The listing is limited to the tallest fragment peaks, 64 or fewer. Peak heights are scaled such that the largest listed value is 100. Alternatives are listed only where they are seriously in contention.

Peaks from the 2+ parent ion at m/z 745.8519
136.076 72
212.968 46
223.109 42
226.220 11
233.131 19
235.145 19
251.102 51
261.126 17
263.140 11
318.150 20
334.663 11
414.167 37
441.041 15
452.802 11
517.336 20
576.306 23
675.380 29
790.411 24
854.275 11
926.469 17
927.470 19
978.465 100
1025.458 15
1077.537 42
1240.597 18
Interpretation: SYYVGMDVGTGSVR, very likely
Precursor mass error: +1.4 ppm | Share of listed intensity explained: 67% | Bond coverage: 6 of 13 | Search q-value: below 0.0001 | Residues the ladder does not order: S1-Y2, G5-M6, G9-R14
Peak assignments: 136.076 is imm(Y), 223.109 is a2, 235.145 is internal YV-CO, 251.102 is b2, 263.140 is internal YV, 414.167 is b3, 576.306 is y6, 675.380 is y7, 790.411 is y8, 978.465 is y10, 1077.537 is y11, 1240.597 is y12

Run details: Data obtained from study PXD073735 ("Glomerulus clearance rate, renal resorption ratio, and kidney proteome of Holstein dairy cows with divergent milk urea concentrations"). The sample material stems from Bos taurus. The digest was prepared with trypsin. Measurements were performed with Q Exactive HF as the instrument.